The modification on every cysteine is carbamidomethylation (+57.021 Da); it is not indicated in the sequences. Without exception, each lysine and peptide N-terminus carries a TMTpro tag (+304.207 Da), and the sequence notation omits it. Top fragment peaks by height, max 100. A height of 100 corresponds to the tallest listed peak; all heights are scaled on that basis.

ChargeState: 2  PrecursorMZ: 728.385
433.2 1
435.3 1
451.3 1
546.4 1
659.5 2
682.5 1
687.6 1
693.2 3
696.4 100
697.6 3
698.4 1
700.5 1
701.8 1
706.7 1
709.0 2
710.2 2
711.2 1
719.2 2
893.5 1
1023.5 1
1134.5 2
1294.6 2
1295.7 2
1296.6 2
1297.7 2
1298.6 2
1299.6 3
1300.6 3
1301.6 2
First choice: QLIMQSEM[Oxidation]R
Assignment confidence: 70%
Runners-up: QLIM[Oxidation]QSEMR (confidence 20%)
These differ only in where the modification sits.
Protein match: Plasminogen receptor (KT) (PLGRKT, Q9HBL7) | Protein positions: 31-39 | Neutral mass: 1454.755 Da
Matched peaks (best match):
ion	m/z
b7	1134.5

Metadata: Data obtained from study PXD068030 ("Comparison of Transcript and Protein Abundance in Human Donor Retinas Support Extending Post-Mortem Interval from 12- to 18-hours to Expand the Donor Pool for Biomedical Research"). Species of origin: Homo sapiens. Sample conditions: material: retina (macular punch inferior to fovea); mixed in multiplex: post-mortem interval 12 h and 18 h, 7 donors; fraction: high pH fraction 22% acetonitrile. Digestion of the proteins employed trypsin. These are CID spectra acquired on Orbitrap Eclipse. Fragment m/z values are accurate only to about 0.5.